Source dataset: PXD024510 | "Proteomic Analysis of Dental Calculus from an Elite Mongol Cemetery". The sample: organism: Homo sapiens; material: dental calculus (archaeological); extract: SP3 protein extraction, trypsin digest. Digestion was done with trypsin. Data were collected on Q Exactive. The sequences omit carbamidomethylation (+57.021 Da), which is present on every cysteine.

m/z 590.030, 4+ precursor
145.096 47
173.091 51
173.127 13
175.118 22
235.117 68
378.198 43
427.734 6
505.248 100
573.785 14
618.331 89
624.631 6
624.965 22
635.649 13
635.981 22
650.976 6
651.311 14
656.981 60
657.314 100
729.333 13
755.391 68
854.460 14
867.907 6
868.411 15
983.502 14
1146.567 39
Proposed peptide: ATTDPHSGPM[+15.9949]SIYEVHIGSWR - 0.99
Calculated monoisotopic mass: 2356.0906 Da; Intensity explained: 86%; Bond coverage: 11 of 20; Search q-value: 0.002; Order not shown by the fragments: A1-T2, T3-D4, S7-I12, G18-W20
Ion assignments: 175.118 [y1], 505.248 [y4], 618.331 [y5], 755.391 [y6], 378.198 [y6++], 854.460 [y7], 427.734 [y7++], 983.502 [y8], 1146.567 [y9], 573.785 [y9++], 867.907 [y15++], 624.631 [y16+++], 656.981 [y17+++], 173.091 [b2], 145.096 [a2], 235.117 [internal PH], 657.314 [y17+++ isotope]